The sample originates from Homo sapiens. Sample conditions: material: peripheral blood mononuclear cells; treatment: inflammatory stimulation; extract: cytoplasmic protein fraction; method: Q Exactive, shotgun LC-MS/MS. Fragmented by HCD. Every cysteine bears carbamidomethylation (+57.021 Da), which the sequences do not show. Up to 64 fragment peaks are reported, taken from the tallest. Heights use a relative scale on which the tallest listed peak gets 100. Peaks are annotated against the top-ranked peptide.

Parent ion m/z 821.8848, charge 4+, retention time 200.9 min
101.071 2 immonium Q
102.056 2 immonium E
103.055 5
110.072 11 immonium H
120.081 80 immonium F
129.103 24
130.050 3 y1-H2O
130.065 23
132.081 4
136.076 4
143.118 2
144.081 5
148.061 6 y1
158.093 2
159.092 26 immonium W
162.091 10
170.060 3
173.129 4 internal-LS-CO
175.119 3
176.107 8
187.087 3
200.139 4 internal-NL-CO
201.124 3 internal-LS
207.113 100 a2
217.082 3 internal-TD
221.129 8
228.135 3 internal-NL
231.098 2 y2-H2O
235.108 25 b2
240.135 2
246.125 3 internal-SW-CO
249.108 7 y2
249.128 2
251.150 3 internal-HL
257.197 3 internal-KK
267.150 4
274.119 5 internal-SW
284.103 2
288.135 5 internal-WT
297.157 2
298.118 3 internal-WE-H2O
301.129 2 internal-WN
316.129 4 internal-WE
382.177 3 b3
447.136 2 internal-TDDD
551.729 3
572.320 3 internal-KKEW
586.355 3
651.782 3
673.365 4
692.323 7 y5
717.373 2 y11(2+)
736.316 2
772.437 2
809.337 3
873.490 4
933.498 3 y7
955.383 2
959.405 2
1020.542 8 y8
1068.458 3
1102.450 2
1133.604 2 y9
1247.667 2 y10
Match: SFFTDDDKQDHLSWEWNLSIKKEWTE (confidence 90%)
Modifications: none; Monoisotopic mass: 3283.5098 Da; Precursor mass error: +0.1 ppm; Matched intensity: 69%; Bond coverage: 10 of 25; Protein's organism: Homo sapiens; Precursor neutral mass: 3283.510 Da